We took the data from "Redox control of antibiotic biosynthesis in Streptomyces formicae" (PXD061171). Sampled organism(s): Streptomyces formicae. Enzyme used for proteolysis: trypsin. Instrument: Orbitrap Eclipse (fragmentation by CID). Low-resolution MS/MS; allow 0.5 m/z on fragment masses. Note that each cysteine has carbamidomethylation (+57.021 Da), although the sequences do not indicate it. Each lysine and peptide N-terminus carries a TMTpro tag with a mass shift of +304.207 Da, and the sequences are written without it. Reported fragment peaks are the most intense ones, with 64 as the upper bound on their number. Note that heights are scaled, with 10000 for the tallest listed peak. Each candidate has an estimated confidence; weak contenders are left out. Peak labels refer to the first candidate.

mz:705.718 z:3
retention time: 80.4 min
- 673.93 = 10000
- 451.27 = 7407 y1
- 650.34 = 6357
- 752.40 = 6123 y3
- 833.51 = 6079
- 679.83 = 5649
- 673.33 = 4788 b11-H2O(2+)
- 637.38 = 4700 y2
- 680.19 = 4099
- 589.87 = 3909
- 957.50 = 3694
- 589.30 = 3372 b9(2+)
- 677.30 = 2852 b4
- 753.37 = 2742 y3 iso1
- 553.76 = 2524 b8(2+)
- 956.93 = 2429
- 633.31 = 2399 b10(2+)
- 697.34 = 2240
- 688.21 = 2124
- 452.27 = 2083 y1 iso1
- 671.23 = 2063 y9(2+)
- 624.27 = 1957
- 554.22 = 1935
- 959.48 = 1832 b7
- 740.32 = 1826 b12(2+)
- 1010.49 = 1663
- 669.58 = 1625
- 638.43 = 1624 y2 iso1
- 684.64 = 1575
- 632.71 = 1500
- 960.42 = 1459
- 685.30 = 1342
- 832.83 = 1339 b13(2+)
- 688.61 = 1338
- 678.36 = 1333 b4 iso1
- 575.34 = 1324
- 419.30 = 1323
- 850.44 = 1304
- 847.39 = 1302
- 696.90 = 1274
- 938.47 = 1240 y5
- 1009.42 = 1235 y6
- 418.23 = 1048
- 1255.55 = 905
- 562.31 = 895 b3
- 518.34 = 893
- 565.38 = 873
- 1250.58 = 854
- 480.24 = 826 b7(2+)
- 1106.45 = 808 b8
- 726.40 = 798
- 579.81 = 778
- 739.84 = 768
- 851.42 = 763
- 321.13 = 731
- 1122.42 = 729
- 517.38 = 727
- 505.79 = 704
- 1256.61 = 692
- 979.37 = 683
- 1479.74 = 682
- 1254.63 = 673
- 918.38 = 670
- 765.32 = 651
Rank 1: GTVDPGQFASVDWK
How sure: 0.99
Modified residues: only the fixed ones
Elemental formula: C84[13C]14H149N19[15N]4O28
Cleavages seen: 10 of 13
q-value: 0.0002
Protein's organism: Streptomyces formicae
Measured neutral mass: 2114.132 Da
Stretches of unproven order: G1-V3, G6-Q7